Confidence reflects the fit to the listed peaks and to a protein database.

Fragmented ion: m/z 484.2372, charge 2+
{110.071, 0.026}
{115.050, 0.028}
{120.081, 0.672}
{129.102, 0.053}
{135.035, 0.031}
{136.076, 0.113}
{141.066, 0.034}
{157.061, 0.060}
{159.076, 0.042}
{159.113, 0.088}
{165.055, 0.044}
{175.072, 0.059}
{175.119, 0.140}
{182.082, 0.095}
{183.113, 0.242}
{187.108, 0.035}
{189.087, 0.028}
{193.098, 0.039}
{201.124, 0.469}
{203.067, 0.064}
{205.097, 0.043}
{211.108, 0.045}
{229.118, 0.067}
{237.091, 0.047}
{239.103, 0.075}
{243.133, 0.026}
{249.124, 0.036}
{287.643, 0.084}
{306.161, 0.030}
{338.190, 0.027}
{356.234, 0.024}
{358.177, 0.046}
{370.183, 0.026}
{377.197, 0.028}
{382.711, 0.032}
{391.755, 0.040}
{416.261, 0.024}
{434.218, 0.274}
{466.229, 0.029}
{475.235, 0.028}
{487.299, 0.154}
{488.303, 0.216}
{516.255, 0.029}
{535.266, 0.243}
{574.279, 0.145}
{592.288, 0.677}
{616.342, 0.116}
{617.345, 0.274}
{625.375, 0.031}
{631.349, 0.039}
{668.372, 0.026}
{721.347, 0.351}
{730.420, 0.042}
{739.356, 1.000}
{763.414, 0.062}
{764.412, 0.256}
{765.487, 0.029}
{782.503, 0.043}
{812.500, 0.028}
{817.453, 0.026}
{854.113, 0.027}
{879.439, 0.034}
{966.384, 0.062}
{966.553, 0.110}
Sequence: EVFGTGAMR (99%)
Elemental formula: C41H66N12O13S | Calculated mass: 966.4593 Da | Mass error: +0.6 ppm | Intensity explained: 60% | Cleavages seen: 7 of 8 | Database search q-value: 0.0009 | Protein: GTPase IMAP family member 5 (GIMAP5, Q96F15) | Taxon: Homo sapiens | Observed mass: 966.460 Da | Residues the ladder does not order: E1-V2
What each peak is:
{110.071, 0.026} (unassigned)
{115.050, 0.028} (unassigned)
{120.081, 0.672} (imm(F))
{129.102, 0.053} (unassigned)
{135.035, 0.031} (unassigned)
{136.076, 0.113} (unassigned)
{141.066, 0.034} (GT-H2O internal)
{157.061, 0.060} (unassigned)
{159.076, 0.042} (GT internal)
{159.113, 0.088} (unassigned)
{165.055, 0.044} (unassigned)
{175.072, 0.059} (unassigned)
{175.119, 0.140} (y1+)
{182.082, 0.095} (unassigned)
{183.113, 0.242} (unassigned)
{187.108, 0.035} (unassigned)
{189.087, 0.028} (unassigned)
{193.098, 0.039} (unassigned)
{201.124, 0.469} (a2+)
{203.067, 0.064} (unassigned)
{205.097, 0.043} (FG internal)
{211.108, 0.045} (b2-H2O+)
{229.118, 0.067} (b2+)
{237.091, 0.047} (unassigned)
{239.103, 0.075} (unassigned)
{243.133, 0.026} (unassigned)
{249.124, 0.036} (unassigned)
{287.643, 0.084} (y6-H2O++)
{306.161, 0.030} (y2+)
{338.190, 0.027} (unassigned)
{356.234, 0.024} (unassigned)
{358.177, 0.046} (b3-H2O+)
{370.183, 0.026} (y7++)
{377.197, 0.028} (y3+)
{382.711, 0.032} (unassigned)
{391.755, 0.040} (unassigned)
{416.261, 0.024} (unassigned)
{434.218, 0.274} (y4+)
{466.229, 0.029} (unassigned)
{475.235, 0.028} (precursor-H2O++)
{487.299, 0.154} (unassigned)
{488.303, 0.216} (unassigned)
{516.255, 0.029} (unassigned)
{535.266, 0.243} (y5+)
{574.279, 0.145} (y6-H2O+)
{592.288, 0.677} (y6+)
{616.342, 0.116} (unassigned)
{617.345, 0.274} (unassigned)
{625.375, 0.031} (unassigned)
{631.349, 0.039} (unassigned)
{668.372, 0.026} (unassigned)
{721.347, 0.351} (y7-H2O+)
{730.420, 0.042} (unassigned)
{739.356, 1.000} (y7+)
{763.414, 0.062} (unassigned)
{764.412, 0.256} (unassigned)
{765.487, 0.029} (unassigned)
{782.503, 0.043} (unassigned)
{812.500, 0.028} (unassigned)
{817.453, 0.026} (unassigned)
{854.113, 0.027} (unassigned)
{879.439, 0.034} (unassigned)
{966.384, 0.062} (unassigned)
{966.553, 0.110} (unassigned)
Probable co-eluting peptide: SDFEARQL [z=2] - b2+ (203.07), y3+ (416.26), y4+ (487.30), y5+ (616.34), y6+ (763.41)

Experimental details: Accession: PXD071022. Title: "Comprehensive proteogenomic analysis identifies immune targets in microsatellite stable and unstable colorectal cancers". Sample species: Homo sapiens. Experimental condition: material: primary tumor tissue (colon); clinical group: colorectal adenocarcinoma; extract: HLA class I peptides (W6/32 immunoprecipitation). No protease was added before measurement. These spectra were measured on Orbitrap Ascend.